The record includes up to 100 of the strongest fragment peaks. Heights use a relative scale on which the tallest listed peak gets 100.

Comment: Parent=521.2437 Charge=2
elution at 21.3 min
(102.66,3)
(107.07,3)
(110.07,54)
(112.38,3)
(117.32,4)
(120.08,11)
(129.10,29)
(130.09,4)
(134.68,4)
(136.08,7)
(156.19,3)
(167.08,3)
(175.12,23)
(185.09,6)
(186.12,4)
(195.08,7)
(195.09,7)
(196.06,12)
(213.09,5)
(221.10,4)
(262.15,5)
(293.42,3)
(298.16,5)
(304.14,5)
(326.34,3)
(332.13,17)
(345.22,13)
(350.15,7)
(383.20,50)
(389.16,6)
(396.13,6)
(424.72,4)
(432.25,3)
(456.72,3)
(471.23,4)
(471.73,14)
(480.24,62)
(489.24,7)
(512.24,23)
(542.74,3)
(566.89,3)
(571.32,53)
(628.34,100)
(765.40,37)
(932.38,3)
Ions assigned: 175.12 -> y1; 345.22 -> y3; 571.32 -> y5; 628.34 -> y6; 765.40 -> y7; 383.20 -> y7²⁺; 456.72 -> y8²⁺; 424.72 -> y8-CH4SO²⁺; 213.09 -> b2-CH4SO; 350.15 -> b3-CH4SO; 396.13 -> b3-H2O; 489.24 -> precursor-CH4SO²⁺; 512.24 -> precursor-H2O²⁺; 195.09 -> int. HG; 110.07 -> imm(H)
Rank 1: EM[Oxidation]HGPEGLR (secure)
Calculated monoisotopic mass: 1040.4709 Da | Matched intensity: 61% | Cleavages seen: 6 of 8 | Protein: Alpha-2-macroglobulin (A2M, P01023) | Protein positions: 696-704 | Species: Homo sapiens | Order taken from the database: P5-E6, G7-L8

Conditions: Organism: Homo sapiens. Sample conditions: material: cerebrospinal fluid. For digestion, trypsin was used. What were the spectra measured on? Q Exactive HF.